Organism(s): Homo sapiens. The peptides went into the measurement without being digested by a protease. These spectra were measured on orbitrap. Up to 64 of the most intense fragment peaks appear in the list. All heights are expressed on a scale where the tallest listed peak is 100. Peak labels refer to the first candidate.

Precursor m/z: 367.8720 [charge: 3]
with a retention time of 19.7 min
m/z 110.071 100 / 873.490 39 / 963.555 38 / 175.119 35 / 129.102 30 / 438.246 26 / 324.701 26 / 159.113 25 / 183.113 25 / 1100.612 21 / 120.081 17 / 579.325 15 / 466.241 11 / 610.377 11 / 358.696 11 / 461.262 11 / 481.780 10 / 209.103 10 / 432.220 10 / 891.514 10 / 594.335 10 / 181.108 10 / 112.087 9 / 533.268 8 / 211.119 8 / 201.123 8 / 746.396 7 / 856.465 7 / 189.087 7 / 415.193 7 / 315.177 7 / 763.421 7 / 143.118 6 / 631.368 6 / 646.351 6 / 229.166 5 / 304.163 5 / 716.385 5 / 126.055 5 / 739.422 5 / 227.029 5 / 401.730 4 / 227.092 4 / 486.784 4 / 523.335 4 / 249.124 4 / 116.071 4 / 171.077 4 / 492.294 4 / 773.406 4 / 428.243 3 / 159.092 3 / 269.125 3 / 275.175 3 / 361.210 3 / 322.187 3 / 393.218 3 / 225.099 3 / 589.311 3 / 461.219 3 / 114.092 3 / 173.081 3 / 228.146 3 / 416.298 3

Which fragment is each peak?
175.119 y1 +R
304.163 y2 +E
432.220 y3 +Q
533.268 y4 +T
646.351 y5 +L
401.730 y6^2+ +R
873.490 y7 +A
486.784 y8^2+ +V
415.193 y3-17
393.218 y6-17^2+
856.465 y7-17
428.243 y7-18^2+
438.246 b4-18
201.123 a2
112.087 immonium R-17

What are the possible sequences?
* EVARLTQER (99%)

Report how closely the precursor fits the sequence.
Calc. m/z 367.8719, error +0.3 ppm.